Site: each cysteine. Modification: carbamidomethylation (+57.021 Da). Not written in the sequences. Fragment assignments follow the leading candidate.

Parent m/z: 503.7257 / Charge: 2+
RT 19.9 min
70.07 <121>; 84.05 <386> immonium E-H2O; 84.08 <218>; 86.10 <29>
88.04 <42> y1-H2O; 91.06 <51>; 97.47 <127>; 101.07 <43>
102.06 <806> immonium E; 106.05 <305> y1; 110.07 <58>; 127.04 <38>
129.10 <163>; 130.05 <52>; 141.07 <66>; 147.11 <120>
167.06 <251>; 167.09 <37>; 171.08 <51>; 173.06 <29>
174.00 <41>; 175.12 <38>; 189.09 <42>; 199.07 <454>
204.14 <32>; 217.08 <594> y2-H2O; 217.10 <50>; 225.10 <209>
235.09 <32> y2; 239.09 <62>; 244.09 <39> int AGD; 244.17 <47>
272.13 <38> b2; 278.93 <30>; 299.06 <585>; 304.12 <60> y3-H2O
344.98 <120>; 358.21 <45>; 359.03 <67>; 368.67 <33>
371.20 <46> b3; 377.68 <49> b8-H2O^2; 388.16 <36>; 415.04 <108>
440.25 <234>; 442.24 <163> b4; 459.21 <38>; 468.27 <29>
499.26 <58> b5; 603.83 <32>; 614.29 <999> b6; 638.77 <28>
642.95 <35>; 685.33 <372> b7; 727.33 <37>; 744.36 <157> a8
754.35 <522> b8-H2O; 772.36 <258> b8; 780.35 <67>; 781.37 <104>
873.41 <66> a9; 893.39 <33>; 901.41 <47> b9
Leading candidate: RDVAGDASES
Estimated confidence: 0.99
Elemental formula: C38H63N13O19 | Precursor mass error: +0.5 ppm | Intensity explained: 55% | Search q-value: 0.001 | From protein: Sodium/potassium-transporting ATPase subunit alpha-3 (Atp1a3, Q6PIC6) | Position in protein: 435-444 | Neutral mass: 1005.437 Da | Specificity: one end was not made by the enzyme | Stretches of unproven order: R1-D2

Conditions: Species of origin: Mus musculus. The sample: genotype: wild type. The protease here was trypsin. These are HCD spectra acquired on Q Exactive Plus.